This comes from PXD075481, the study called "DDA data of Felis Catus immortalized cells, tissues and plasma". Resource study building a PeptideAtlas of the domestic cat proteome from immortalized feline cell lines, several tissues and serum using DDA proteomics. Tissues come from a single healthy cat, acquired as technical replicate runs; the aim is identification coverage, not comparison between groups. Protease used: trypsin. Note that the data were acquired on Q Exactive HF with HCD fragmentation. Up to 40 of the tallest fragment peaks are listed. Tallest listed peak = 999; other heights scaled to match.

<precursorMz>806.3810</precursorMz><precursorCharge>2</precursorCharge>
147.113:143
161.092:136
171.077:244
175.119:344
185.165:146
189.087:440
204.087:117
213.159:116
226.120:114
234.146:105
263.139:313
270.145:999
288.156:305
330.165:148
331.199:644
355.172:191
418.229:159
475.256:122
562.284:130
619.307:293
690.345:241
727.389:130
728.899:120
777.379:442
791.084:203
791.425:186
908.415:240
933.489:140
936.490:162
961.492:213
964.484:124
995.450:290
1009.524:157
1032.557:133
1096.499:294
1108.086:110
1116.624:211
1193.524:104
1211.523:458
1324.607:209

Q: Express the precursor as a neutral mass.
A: Neutral mass = 2 × (m/z − 1.00728) = 1610.747 Da.

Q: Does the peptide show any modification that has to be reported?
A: No reportable modification.

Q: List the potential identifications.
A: TSVLDTSMSAGSGSPSK (99%)

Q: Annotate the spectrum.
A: b3-H2O at 270.145; y3 at 331.199; y13 at 1211.523; y9 at 777.379; b2 at 189.087; b3 at 288.156; y12 at 1096.499; y7 at 619.307; y11 at 995.450; b2-H2O at 171.077; y8 at 690.345; y10 at 908.415; y14 at 1324.607; y4 at 418.229; int(LDT) at 330.165; int(VL-CO) at 185.165; y1 at 147.113; a2 at 161.092; y6 at 562.284; y5 at 475.256; int(VL) at 213.159; y2 at 234.146; y13-H2O at 1193.524